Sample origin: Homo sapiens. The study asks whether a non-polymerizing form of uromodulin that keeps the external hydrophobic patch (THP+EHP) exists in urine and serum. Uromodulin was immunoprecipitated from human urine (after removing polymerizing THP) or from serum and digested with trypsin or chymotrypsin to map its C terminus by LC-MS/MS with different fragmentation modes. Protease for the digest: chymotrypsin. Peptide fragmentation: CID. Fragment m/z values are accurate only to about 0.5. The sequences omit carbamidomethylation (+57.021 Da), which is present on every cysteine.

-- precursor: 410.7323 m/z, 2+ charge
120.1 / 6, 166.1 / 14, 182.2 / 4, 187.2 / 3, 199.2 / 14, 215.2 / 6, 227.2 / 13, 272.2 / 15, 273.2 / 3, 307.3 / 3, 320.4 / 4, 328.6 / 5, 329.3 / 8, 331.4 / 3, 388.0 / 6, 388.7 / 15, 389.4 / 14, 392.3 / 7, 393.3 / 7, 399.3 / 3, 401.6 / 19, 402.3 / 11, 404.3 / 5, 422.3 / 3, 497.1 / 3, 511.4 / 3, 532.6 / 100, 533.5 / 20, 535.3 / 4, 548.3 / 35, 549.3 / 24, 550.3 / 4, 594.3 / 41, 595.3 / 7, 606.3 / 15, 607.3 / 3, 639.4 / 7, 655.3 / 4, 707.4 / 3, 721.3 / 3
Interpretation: VDALQKF (secure)
Modifications: none
Chemical formula: C38H61N9O11
Theoretical neutral mass: 819.4491 Da
Intensity explained: 19%
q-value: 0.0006
Residues the ladder does not order: Q5-K6
Peak identities: y1 (166.1); y3 (422.3); y4 (535.3); y5 (606.3); y6 (721.3); b2 (215.2); b4 (399.3); b6 (655.3); y3-H2O (404.3); a2 (187.2); p-H2O++ (401.6); F immonium (120.1); y5 iso1 (607.3)